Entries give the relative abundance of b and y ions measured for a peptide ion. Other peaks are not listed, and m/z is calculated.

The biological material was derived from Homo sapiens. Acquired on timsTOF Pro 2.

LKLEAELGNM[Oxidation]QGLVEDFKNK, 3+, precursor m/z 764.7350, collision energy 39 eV
> 242.186;41 <b2>
> 261.156;41 <y2>
> 355.270;79 <b3>
> 440.232;66 <y7++>
> 484.313;44 <b4>
> 525.285;36 <y9++>
> 536.319;52 <y4>
> 555.350;29 <b5>
> 558.292;59 <b10++>
> 589.314;45 <y10++>
> 650.832;45 <b12++>
> 651.346;51 <y5>
> 662.832;46 <y11++>
> 684.393;57 <b6>
> 707.374;34 <b13++>
> 719.853;36 <y12++>
> 748.364;41 <y13++>
> 780.389;36 <y6>
> 797.477;40 <b7>
> 804.906;92 <y14++>
> 821.429;19 <b15++>
> 854.498;24 <b8>
> 869.427;34 <y15++>
> 879.457;100 <y7>
> 904.946;49 <y16++>
> 968.541;27 <b9>
> 969.467;67 <y17++>
> 992.541;36 <y8>
> 1016.525;36 <b18++>
> 1026.009;33 <y18++>
> 1049.563;77 <y9>
> 1073.546;6 <b19++>
> 1090.057;29 <y19++>
> 1115.577;47 <b10>
> 1177.621;21 <y10>
> 1243.635;32 <b11>
> 1324.657;26 <y11>
> 1608.805;62 <y14>

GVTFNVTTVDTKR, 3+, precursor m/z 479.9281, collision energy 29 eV
> 404.262;58 <y3>
> 519.289;42 <y4>
> 618.357;68 <y5>
> 632.333;100 <b12++>
> 719.405;68 <y6>
> 820.420;36 <b8>
> 820.452;79 <y7>
> 919.521;64 <y8>
> 1033.564;56 <y9>

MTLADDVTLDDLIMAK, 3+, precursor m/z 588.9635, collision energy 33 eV
> 233.095;33 <b2>
> 349.190;39 <y3>
> 417.217;27 <b4>
> 462.274;39 <y4>
> 532.244;12 <b5>
> 575.359;30 <y5>
> 647.271;30 <b6>
> 690.385;22 <y6>
> 710.355;22 <y13++>
> 746.339;40 <b7>
> 805.412;100 <y7>
> 847.387;32 <b8>
> 918.496;58 <y8>
> 960.471;15 <b9>
> 1019.544;16 <y9>
> 1118.613;13 <y10>

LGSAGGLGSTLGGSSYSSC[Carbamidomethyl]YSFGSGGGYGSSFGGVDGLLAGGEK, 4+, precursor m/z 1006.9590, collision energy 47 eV
> 333.177;30 <y3>
> 390.198;65 <y4>
> 443.225;41 <b6>
> 461.235;35 <y5>
> 556.309;100 <b7>
> 574.320;37 <y6>
> 613.330;35 <b8>
> 697.352;55 <y15++>
> 700.362;47 <b9>
> 725.862;34 <y16++>
> 744.425;61 <y8>
> 801.410;37 <b10>
> 859.452;39 <y9>
> 892.926;24 <y20++>
> 914.494;18 <b11>
> 958.520;54 <y10>
> 964.953;98 <y22++>
> 971.516;67 <b12>
> 1015.542;54 <y11>
> 1028.537;7 <b13>
> 1038.487;60 <y23++>
> 1072.563;87 <y12>
> 1082.003;23 <y24++>
> 1115.569;6 <b14>
> 1202.601;20 <b15>
> 1219.632;46 <y13>
> 1243.550;55 <y26++>
> 1306.664;29 <y14>
> 1330.582;35 <y28++>
> 1393.696;27 <y15>
> 1450.717;38 <y16>
> 1452.697;7 <b17>
> 1539.729;12 <b18>